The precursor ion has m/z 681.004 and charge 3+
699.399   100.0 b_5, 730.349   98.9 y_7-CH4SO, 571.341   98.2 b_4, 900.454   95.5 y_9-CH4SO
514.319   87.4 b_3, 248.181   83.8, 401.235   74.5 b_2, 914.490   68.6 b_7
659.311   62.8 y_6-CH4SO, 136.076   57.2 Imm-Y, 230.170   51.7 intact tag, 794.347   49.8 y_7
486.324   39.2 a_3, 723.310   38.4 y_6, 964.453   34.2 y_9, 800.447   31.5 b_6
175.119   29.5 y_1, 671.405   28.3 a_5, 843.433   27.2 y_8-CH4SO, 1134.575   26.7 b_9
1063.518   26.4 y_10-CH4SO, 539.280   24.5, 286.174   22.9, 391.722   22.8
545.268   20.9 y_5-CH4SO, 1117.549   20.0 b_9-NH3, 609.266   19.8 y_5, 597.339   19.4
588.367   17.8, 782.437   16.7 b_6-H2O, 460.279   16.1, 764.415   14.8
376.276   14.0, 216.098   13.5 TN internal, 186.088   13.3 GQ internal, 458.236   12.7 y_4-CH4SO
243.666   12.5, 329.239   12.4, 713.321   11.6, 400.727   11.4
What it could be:
- (+229.16)-GNIGQTNYGLANSAM(+15.99)ER - 99%
Mods: a TMT 6/10/11-plex tag on the N-terminus and oxidation on M15 | Chemical formula: C81[13C]4H138N25[15N]O30S | Monoisotopic mass: 2039.9897 Da | Intensity explained: 81% | Bonds covered: 12 of 16 | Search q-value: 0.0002 | Species: Drosophila melanogaster | Precursor neutral mass: 2039.990 Da

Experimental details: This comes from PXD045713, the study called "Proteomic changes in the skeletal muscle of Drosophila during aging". The material is from Drosophila melanogaster. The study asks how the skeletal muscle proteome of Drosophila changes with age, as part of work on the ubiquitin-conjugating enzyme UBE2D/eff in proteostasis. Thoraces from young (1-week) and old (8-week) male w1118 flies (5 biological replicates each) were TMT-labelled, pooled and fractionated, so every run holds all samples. Sample conditions: run type: fraction series; strain: w1118; material: thorax (skeletal muscle), male; mixed conditions: age 1 week and 8 weeks; fraction: 15. The enzyme used for digestion was trypsin. The measurements used Orbitrap Fusion as the mass spectrometer and HCD for fragmentation.